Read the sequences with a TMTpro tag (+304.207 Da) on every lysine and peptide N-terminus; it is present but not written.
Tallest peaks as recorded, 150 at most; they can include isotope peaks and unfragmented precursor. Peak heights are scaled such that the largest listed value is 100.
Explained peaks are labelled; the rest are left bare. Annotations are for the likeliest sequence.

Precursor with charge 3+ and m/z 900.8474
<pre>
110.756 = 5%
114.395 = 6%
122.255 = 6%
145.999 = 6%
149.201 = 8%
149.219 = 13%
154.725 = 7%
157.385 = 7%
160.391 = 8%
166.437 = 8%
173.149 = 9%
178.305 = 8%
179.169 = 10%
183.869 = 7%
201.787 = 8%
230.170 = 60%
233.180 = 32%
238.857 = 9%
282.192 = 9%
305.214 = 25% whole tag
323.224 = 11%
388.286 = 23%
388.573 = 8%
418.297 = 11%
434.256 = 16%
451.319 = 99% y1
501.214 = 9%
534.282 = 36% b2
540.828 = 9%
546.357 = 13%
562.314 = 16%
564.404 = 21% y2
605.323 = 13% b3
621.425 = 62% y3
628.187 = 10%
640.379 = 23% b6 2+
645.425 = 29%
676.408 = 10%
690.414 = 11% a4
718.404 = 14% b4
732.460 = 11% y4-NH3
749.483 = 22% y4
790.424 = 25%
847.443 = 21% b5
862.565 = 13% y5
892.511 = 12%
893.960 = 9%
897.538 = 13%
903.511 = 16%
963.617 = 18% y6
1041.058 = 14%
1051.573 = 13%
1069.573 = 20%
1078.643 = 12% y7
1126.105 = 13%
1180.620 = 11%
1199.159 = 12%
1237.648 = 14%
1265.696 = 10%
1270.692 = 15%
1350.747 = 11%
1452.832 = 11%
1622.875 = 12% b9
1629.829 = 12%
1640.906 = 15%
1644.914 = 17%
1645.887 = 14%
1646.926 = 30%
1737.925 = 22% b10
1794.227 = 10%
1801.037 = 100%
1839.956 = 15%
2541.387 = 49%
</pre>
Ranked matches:
* NDALEKVEDDTLQGLK (prob. 0.99)
Modified residues: only the fixed ones | Calculated monoisotopic mass: 2699.5163 Da | Error: +1.5 ppm | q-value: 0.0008 | Protein's organism: Mus musculus | Observed mass: 2699.520 Da

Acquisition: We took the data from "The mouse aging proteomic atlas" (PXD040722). Sample species: Mus musculus. Conditions of this sample: strain: C57BL/6J; genotype: wild type; mixed in run: ages 6, 15, 24 and 30 months. Proteins were digested with trypsin. The peptides were measured on Orbitrap Fusion Lumos.